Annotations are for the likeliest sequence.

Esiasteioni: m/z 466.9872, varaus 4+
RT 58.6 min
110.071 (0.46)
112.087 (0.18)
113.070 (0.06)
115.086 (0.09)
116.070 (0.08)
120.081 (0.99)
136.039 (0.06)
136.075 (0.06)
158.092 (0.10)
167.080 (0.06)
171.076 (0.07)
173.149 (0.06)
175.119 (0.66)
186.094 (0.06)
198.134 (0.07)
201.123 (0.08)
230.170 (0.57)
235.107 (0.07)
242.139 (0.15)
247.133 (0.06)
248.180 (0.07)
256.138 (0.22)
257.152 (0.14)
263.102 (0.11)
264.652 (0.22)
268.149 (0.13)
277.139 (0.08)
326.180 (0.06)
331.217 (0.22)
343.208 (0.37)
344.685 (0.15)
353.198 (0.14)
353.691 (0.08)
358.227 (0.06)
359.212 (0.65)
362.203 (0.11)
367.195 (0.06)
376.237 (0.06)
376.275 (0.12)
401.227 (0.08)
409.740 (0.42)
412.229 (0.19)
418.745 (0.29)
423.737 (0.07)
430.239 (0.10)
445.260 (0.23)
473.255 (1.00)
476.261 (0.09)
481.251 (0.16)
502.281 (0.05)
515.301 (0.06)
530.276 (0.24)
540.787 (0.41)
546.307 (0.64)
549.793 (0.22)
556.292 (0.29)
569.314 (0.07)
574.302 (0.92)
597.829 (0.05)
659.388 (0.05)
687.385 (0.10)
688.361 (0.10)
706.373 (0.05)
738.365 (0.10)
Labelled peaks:
- 175.119: y1
- 343.208: y3
- 359.212: b1
- 473.255: b2
- 574.302: b3
- 687.385: b4
- 158.092: y1-NH3
- 326.180: y3-NH3
- 412.229: y4-H3PO4
- 353.198: y6-H3PO4++
- 409.740: y7-H3PO4++
- 540.787: y9-H3PO4++
- 556.292: b3-H2O
- 331.217: a1
- 445.260: a2
- 546.307: a3
- 659.388: a4
- 235.107: int(FD-CO)
- 263.102: int(FD)
- 110.071: imm H
- 112.087: imm R-NH3
- 120.081: imm F
- 230.170: whole tag
Best candidate: (+229.16)-ENTLFDIHRS(+79.97)PAR
Confidence: highly likely, 95%
Next best: -
Mods: a TMT 6/10/11-plex tag on the N-terminus and phosphorylation on S10
Theoretical neutral mass: 1863.9196 Da
Error: +0.1 ppm
Share of listed intensity explained: 68%
Backbone bonds with an ion: 6 of 12
Measured neutral mass: 1863.920 Da
Stretches of unproven order: F5-S10, P11-A12

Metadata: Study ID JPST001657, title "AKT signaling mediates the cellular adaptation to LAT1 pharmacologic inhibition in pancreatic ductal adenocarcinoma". The sample material stems from Homo sapiens. The peptides result from digestion with trypsin. The peptides were measured on Q Exactive.